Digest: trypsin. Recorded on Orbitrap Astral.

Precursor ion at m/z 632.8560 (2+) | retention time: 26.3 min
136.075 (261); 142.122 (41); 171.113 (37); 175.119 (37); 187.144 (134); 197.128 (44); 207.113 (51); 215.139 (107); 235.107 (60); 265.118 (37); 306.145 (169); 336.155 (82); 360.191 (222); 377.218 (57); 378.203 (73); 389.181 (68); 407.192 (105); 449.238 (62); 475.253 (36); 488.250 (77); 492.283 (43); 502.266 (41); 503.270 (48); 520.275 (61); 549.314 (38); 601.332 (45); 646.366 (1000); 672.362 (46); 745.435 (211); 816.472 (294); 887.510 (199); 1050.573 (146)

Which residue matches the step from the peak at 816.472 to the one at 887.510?
Subtraction gives 71.038, which matches the residue mass of alanine (A) (71.037).

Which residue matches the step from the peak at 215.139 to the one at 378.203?
They sit 163.064 apart, and that matches tyrosine (Y) (residue mass 163.063).

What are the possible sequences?
LTYAAVPGFVAR
Confidence: 99%

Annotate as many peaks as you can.
136.08	immonium Y
171.11	int(AV)
175.12	y1
187.14	a2
197.13	b2-H2O
207.11	int(YA-CO)
215.14	b2
235.11	int(YA)
265.12	int(TY)
306.15	int(YAA)
336.16	int(TYA)
360.19	b3-H2O
378.20	b3
407.19	int(TYAA)
449.24	b4
492.28	a5
502.27	b5-H2O
520.28	b5
549.31	y5
601.33	b6-H2O
646.37	y6
745.44	y7
816.47	y8
887.51	y9
1050.57	y10

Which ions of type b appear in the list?
b2, b3, b4 and b5.

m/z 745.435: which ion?
The peak at m/z 745.435 is the ion y7, which here means the last 7 residues (VPGFVAR), charge 1+.